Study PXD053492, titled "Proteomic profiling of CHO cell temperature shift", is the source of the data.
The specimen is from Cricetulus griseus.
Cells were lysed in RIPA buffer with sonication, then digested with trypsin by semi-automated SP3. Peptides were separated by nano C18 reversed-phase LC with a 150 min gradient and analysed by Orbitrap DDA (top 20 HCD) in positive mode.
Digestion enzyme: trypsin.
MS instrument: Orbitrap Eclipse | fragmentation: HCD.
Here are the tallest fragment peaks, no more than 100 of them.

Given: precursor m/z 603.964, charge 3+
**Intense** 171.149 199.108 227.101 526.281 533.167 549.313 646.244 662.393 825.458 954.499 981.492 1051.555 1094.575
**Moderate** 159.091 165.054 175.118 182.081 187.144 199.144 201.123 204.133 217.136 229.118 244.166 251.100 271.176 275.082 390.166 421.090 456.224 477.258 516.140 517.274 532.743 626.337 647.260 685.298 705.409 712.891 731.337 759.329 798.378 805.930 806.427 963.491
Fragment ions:
175.118  y1
199.108  int. PE-CO
227.101  int. PE
271.176  y2-NH3
275.082  b2
390.166  int. PEY
516.140  b4-NH3
517.274  y8-H2O^2
526.281  y8^2
533.167  b4
549.313  y4
646.244  b5
662.393  y5
731.337  a6
759.329  b6
825.458  y6
954.499  y7
1051.555  y8
Putative IDs:
1) NC(+57.02)EELIPEYLNFIR 99%
Modified residues: carbamidomethylation on C2 | Molecular formula: C81H124N20O25S | Matched intensity: 57% | Backbone bonds with an ion: 9 of 13 | Precursor neutral mass: 1808.870 Da | Specificity: one end was not made by the enzyme